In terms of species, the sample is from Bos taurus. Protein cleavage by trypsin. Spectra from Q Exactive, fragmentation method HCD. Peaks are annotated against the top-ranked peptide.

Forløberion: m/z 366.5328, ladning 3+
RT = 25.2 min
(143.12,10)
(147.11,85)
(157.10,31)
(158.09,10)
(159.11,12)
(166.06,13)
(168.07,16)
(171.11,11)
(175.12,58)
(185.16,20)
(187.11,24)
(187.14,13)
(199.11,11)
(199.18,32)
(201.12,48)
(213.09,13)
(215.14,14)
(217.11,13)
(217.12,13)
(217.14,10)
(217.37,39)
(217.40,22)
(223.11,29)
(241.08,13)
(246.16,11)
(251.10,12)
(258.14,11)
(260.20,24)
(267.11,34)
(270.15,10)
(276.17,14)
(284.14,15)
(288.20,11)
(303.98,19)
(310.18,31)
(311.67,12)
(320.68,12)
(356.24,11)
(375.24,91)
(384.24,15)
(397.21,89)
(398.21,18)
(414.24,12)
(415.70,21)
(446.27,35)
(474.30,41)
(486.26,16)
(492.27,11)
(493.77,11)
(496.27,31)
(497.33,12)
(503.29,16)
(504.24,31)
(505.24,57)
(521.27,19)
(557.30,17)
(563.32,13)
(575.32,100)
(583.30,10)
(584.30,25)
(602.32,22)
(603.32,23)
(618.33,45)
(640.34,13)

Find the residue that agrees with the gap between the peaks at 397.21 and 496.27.
The gap amounts to 99.06; the matching residue is valine (V) at residue mass 99.07.

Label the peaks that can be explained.
147.11 y1 +K, 310.18 y2 +Y, 397.21 y3 +S, 199.11 y3^2, 496.27 y4 +V, 414.24 b4, 258.14 b5^2 +T, 602.32 b6 +S, 584.30 b6-H2O

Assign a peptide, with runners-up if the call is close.
KIGDTSVSYK
Confidence: near certain, 99%
Other candidates: none

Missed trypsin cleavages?
1 altogether: after K1.

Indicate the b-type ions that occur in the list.
b4, b5 and b6.